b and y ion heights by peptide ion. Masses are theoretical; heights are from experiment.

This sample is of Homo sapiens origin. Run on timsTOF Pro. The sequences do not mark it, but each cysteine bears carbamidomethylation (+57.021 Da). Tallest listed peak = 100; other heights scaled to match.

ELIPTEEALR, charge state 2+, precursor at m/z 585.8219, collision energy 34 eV
243.134, 25 b2 / 359.240, 48 y3 / 488.283, 29 y4 / 617.325, 100 y5 / 718.373, 80 y6
815.426, 56 y7 / 928.510, 25 y8

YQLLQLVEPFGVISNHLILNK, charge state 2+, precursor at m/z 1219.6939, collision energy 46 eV
374.240, 100 y3 / 405.213, 15 b3 / 487.324, 52 y4 / 737.467, 66 y6 / 759.440, 23 b6
858.508, 95 b7 / 987.551, 85 b8 / 1288.694, 33 b11

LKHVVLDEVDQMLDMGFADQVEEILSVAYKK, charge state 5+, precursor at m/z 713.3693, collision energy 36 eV
438.271, 29 y3 / 467.771, 77 b8++ / 577.382, 88 b5 / 638.848, 65 b11++ / 695.409, 80 y6
704.369, 67 b12++ / 761.412, 100 y13++ / 796.930, 71 y14++ / 805.493, 45 b7 / 808.493, 33 y7
818.424, 80 b14++ / 870.464, 63 y15++ / 898.975, 56 y16++ / 912.455, 20 b16++ / 934.536, 48 b8
1022.009, 42 y18++ / 1050.619, 44 y9 / 1148.631, 34 b10 / 1179.662, 36 y10 / 1278.730, 53 y11

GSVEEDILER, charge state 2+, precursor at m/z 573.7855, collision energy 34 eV
417.246, 78 y3 / 530.330, 89 y4 / 645.357, 87 y5 / 774.399, 100 y6 / 903.442, 71 y7
972.452, 43 b9 / 1002.510, 100 y8

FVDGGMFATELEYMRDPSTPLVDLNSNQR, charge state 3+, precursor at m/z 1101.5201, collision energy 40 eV
607.254, 67 b6 / 754.323, 45 b7 / 778.389, 55 y14++ / 846.406, 62 y7 / 856.440, 100 y15++
926.408, 71 b9 / 980.434, 69 b17++ / 1023.950, 100 b18++ / 1074.474, 100 b19++ / 1155.612, 54 y10
1179.543, 99 b21++